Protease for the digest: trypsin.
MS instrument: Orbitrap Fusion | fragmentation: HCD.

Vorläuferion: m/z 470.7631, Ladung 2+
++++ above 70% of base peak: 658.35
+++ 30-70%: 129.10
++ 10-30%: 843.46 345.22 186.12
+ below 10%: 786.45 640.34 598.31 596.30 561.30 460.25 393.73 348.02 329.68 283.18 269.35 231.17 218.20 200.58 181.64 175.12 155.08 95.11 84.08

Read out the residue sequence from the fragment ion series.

Taking the precursor at m/z 470.7631 with its charge of 2+, we get a neutral mass of 939.512 Da.

y series, C-terminal end first, starting from the mass of water plus a proton (19.018):
y1 175.12: +156.10 = R
y3 345.22: +170.10 = perhaps A + V, or G + L/I (order unknown)
y4 460.25: +115.03 = D
y5 561.30: +101.05 = T
y6 658.35: +97.05 = P
y7 786.45: +128.10 = K
y8 843.46: +57.01 = G
From the last y ion to the intact peptide (MH+): 97.06 = P

b ions read from the N-terminal end; the starting point is a proton (1.007):
b2 155.08: +154.07 = perhaps G + P (order unknown)
b3 283.18: +128.10 = K
b 596.30: +313.12 = a gap, left open
Final b -> MH+ less water: 326.21 = a gap, left open

Together the steps give PGKPTD(170.10 Da)R, with each open stretch written as its mass.

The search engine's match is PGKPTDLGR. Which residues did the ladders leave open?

LG weighs 170.106, for the gap of 170.10.
Calculated mass 939.514 Da; observed 939.512 Da.

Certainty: almost certain
Identified fragments: {"y6": 658.35, "int(GK)": 186.12, "y3": 345.22, "y8": 843.46, "b3": 283.18, "y7^2": 393.73, "y5": 561.30, "y6^2": 329.68, "K-NH3 immonium": 84.08, "b2": 155.08, "y6-H2O": 640.34, "b6": 596.30, "y1": 175.12, "y4": 460.25, "y7": 786.45}